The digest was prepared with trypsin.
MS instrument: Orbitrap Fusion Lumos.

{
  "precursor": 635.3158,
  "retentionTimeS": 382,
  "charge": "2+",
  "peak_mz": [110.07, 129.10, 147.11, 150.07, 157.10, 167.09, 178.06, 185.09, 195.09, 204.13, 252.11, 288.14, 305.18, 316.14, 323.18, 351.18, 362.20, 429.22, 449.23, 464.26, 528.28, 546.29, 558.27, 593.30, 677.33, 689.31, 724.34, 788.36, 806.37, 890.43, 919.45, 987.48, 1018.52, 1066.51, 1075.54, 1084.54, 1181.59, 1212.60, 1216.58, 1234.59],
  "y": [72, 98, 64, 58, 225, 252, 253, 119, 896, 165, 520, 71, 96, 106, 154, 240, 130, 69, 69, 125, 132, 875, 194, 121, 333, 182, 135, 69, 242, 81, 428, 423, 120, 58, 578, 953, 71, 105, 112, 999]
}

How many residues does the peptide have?
The peptide is 13 residues long.

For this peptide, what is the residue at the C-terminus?
K, lysine.

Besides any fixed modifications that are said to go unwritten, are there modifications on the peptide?
No modifications to list.

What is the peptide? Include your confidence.
#1 GHGVLEMPSGTGK (0.99)

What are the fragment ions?
195.09 b2+; 546.29 y6+; 1075.54 y11+; 252.11 b3+; 919.45 y9+; 677.33 y7+; 167.09 a2+; 806.37 y8+; 351.18 b4+; 157.10 int. GV; 204.13 y2+; 323.18 a4+; 724.34 b7+; 528.28 y6-H2O+; 362.20 y4+; 464.26 b5+; 593.30 b6+; 1018.52 y10+; 185.09 int. PS; 1212.60 y12+; 129.10 y1-H2O+; 305.18 y3+; 110.07 H immonium; 788.36 y8-H2O+; 449.23 y5+; 147.11 y1+

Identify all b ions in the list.
b2, b3, b4, b5, b6 and b7.